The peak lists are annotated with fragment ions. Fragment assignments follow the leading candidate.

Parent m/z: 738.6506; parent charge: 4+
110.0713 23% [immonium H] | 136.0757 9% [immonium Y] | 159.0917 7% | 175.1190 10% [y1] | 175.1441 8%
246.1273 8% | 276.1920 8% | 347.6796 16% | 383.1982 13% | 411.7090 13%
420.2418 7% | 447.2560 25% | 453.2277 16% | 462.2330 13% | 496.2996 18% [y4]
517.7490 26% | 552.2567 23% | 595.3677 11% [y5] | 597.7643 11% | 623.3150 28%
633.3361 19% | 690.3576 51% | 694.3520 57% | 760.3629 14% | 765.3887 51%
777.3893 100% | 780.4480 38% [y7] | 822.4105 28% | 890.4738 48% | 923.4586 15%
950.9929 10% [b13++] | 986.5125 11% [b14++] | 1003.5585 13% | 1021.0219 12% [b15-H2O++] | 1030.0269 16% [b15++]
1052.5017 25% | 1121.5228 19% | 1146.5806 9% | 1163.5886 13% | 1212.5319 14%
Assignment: DK(tmtpro)LEYFEERPFAAASIGQVHLAR
Match probability: 0.90
PTMs: a TMTpro tag on K2
Precursor mass error: +3.6 ppm
Cleavages seen: 7 of 22
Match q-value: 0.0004
Neutral mass: 2950.573 Da
Residues whose order the peaks leave open: D1-A13, G17-Q18, H20-A22

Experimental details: The study covers Acyrthosiphon pisum and Mus musculus. Conditions of this sample: material: tissue membrane protein fraction (pooled TMT mix of six tissues); tmt channels: kidney, heart, brain, liver, brown adipose tissue, white adipose tissue (2 replicates each), tissue mixture; extract: SDC-ACE enriched de-palmitoylated peptides; method: TMTpro labelling, high pH RP fractionation, Orbitrap Exploris 480, HCD; fraction: high pH fraction 05. Digestion: trypsin. The spectra were recorded with HCD fragmentation.